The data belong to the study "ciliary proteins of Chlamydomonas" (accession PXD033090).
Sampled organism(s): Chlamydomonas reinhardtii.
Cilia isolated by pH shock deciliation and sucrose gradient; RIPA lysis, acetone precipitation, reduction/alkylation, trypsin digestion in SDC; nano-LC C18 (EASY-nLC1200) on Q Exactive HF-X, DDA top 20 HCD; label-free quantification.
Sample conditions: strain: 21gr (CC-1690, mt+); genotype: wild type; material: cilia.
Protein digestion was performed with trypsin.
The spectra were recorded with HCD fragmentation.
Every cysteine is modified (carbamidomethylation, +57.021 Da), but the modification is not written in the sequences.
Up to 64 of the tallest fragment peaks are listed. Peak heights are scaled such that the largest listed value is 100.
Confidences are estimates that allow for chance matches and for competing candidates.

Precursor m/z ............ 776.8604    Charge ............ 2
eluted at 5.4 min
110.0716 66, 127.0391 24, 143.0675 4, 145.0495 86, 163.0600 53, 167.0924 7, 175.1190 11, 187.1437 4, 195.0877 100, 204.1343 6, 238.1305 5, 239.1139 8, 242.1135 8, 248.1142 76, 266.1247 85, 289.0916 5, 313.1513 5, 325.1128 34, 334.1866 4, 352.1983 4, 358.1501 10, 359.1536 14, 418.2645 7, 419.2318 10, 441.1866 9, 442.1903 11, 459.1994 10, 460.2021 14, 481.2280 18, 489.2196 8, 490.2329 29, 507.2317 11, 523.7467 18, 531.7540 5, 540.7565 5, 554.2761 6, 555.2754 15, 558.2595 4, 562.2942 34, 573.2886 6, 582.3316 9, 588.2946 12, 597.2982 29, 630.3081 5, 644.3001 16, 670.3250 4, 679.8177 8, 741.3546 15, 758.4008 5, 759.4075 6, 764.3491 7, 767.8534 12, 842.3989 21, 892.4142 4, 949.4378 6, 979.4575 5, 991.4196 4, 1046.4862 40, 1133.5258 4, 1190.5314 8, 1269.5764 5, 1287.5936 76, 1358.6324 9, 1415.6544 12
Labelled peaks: 195.0877 is b2, 266.1247 is b3, 1287.5936 is y15, 248.1142 is b3-H2O, 110.0716 is H immonium, 1046.4862 is y12, 562.2942 is y6, 523.7467 is y12²⁺, 644.3001 is y15²⁺, 1415.6544 is y17, 767.8534 is parent-H2O²⁺, 507.2317 is b6, 175.1190 is y1, 1358.6324 is y16, 489.2196 is b6-H2O, 1190.5314 is y14, 679.8177 is y16²⁺, 242.1135 is internal PGS, 167.0924 is a2, 764.3491 is y8, 949.4378 is y11, 1269.5764 is y15-H2O, 313.1513 is internal APGS, 238.1305 is a3, 991.4196 is b12, 1133.5258 is y13, 892.4142 is y10, 558.2595 is y13-H2O²⁺
Likeliest peptide: HGAPGSPGGASDGGTTAR - 0.99
Mods: none; Formula: C61H97N23O25; Precursor error: +2.4 ppm; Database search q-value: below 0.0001; Order taken from the database: G9-A10, S11-D12, G13-A17